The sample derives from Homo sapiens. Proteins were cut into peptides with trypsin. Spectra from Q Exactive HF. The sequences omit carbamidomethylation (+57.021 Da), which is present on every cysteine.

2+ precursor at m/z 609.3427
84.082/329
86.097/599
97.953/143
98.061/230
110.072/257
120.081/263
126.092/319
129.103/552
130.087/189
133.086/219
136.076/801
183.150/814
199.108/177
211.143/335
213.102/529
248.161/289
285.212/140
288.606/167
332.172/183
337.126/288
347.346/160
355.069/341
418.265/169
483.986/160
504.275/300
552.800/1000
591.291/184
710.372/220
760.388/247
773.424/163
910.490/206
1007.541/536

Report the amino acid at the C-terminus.
Lysine [K].

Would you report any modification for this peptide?
No.

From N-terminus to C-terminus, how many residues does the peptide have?
The peptide has 11 residues.

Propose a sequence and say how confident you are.
LPPTVYEAVTK 99%

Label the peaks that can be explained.
m/z 248.161: y2
m/z 418.265: y4
m/z 710.372: y6
m/z 910.490: y8
m/z 1007.541: y9
m/z 504.275: y9 2+
m/z 552.800: y10 2+
m/z 211.143: b2
m/z 129.103: y1-H2O
m/z 130.087: y1-NH3
m/z 183.150: a2
m/z 199.108: int PT
m/z 84.082: imm. K-NH3
m/z 86.097: imm. L/I
m/z 136.076: imm. Y

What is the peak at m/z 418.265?
At m/z 418.265 the ion is y4, which denotes the last 4 residues (AVTK), charge 1+.

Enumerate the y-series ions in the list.
y2, y4, y6, y8, y9 and y10.

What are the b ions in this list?
b2.